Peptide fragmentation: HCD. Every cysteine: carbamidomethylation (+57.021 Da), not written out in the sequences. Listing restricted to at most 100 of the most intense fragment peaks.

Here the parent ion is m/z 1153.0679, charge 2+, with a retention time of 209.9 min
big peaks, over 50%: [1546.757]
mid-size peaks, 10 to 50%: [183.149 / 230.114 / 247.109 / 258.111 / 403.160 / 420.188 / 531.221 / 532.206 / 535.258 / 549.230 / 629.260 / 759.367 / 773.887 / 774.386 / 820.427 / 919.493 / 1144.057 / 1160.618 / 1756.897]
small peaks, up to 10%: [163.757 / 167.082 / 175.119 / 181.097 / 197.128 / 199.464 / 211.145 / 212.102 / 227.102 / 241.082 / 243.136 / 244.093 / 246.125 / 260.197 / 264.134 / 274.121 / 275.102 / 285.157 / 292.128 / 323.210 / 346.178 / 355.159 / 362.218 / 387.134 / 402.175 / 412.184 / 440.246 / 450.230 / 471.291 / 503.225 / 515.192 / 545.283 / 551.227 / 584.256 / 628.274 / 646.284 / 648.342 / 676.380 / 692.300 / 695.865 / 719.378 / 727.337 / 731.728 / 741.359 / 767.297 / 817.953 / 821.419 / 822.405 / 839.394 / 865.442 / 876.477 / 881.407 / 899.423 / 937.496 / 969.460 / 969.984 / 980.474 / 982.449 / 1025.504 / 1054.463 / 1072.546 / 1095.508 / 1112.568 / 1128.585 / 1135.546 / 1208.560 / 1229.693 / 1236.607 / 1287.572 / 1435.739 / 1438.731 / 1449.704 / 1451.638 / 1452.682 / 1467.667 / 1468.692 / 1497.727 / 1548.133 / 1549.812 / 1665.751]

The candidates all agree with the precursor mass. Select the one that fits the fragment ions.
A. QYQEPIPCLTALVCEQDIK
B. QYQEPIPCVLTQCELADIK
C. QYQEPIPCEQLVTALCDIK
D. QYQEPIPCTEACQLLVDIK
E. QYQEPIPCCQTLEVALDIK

Chosen: C (QYQEPIPCEQLVTALCDIK). The b and y ions that match come to 10 for A, 10 for B, 16 for C, 10 for D and 10 for E.

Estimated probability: 0.99
Labelled peaks: 1546.757 is y13, 1756.897 is y15, 403.160 is b3-NH3, 532.206 is b4-NH3, 820.427 is y7, 230.114 is int. QE-CO, 774.386 is y13(2+) iso1, 531.221 is b4-H2O, 258.111 is int. QE, 420.188 is b3, 773.887 is y13(2+), 549.230 is b4, 629.260 is b5-NH3, 1144.057 is prec-H2O(2+), 183.149 is int. PI-CO, 919.493 is y8, 535.258 is y4, 759.367 is b6, 1160.618 is y10, 741.359 is b6-H2O, 515.192 is int. PCEQ, 628.274 is b5-H2O, 821.419 is y14-H2O(2+), 355.159 is int. QEP, 719.378 is y6, 274.121 is b2-H2O, 264.134 is a2, 292.128 is b2, 260.197 is y2, 648.342 is y5, 839.394 is b7-NH3, 1449.704 is y12, 1468.692 is b12-NH3, 402.175 is b3-H2O, 211.145 is int. PI, 646.284 is b5, 275.102 is b2-NH3, 387.134 is int. PCE, 227.102 is int. EP